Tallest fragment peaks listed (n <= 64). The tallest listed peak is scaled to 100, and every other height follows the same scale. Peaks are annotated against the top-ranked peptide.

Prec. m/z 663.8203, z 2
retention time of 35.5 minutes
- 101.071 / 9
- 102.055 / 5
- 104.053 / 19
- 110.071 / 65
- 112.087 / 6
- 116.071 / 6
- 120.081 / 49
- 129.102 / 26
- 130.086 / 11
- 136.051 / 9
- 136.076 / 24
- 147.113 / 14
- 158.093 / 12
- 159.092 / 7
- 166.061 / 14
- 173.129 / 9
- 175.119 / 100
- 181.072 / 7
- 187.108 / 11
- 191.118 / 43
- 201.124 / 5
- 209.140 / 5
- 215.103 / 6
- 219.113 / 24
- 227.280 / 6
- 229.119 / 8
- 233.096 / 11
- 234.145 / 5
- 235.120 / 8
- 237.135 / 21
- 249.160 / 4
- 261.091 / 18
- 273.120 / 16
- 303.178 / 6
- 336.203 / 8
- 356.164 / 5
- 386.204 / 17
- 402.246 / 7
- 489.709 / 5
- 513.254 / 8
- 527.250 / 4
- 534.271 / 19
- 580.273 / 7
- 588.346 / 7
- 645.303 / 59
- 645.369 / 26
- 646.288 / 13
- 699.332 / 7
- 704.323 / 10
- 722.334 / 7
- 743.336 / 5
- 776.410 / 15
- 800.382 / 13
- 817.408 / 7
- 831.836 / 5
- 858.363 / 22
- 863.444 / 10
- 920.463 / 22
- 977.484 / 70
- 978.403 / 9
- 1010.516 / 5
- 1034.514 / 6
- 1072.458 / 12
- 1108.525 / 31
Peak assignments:
mz,ion
175.119,y1 +R
303.178,y3 +GA
402.246,y4 +V
588.346,y6 +SV
645.369,y7 +G
776.410,y8 +M
863.444,y9 +S
920.463,y10 +G
977.484,y11 +G
1108.525,y12 +M
219.113,b2 +AF
158.093,y1-NH3
191.118,a2
187.108,internal-SV
104.053,imm(M)
112.087,imm(R-NH3)
120.081,imm(F)
Interpretation: AFMGGSMGSVVGAR [0.99]
Modified residues: none
Monoisotopic mass: 1325.6220 Da
Explained intensity: 45%
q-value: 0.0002
Precursor neutral mass: 1325.626 Da
Cleavage: one end was not made by the enzyme
Residues whose order the peaks leave open: A1-F2, S9-V10, G12-A13

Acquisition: Peptides were produced with trypsin as the protease. Acquired with HCD fragmentation.